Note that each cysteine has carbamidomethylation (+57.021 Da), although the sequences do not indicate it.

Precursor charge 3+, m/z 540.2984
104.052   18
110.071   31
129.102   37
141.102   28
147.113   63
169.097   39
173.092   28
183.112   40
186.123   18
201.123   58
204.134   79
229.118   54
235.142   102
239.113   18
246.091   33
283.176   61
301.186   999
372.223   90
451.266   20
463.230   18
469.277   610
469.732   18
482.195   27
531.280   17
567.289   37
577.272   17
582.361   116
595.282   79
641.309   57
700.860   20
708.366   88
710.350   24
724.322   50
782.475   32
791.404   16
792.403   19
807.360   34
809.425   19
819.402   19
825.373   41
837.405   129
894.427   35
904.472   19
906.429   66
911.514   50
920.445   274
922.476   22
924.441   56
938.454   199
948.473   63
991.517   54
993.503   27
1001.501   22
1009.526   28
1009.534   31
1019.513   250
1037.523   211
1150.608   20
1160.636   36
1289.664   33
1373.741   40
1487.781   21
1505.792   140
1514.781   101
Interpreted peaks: 110.071: imm. H | 129.102: y1-H2O | 141.102: internal PA-CO | 147.113: y1 | 169.097: internal PA | 186.123: y2-H2O | 201.123: a2 | 204.134: y2 | 229.118: b2 | 235.142: y5(2+) | 239.113: internal TH | 283.176: y3-H2O | 301.186: y3 | 372.223: y4 | 469.277: y5 | 469.732: b8(2+) | 482.195: internal DQTH | 567.289: b10-NH3(2+) | 577.272: b5-H2O | 582.361: y6 | 595.282: b5 | 708.366: b6 | 782.475: y8 | 819.402: b7-H2O | 837.405: b7 | 911.514: y9 | 920.445: b8-H2O | 938.454: b8 | 1009.526: a9 | 1019.513: b9-H2O | 1037.523: b9 | 1150.608: b10 | 1373.741: y13-NH3 | 1487.781: y14-H2O | 1505.792: y14
Proposed peptide: LDQTHLETVIPAPGK, 99%
Elemental formula: C72H119N19O23
Mass error: +0.5 ppm
Matched intensity: 80%
Bond coverage: 12 of 14
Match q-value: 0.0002
Measured neutral mass: 1617.873 Da
Residues the ladder does not order: Q3-H5

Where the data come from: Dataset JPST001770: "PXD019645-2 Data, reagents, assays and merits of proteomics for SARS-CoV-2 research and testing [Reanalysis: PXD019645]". The protease used was trypsin. Mass spectrometer: Orbitrap Fusion Lumos.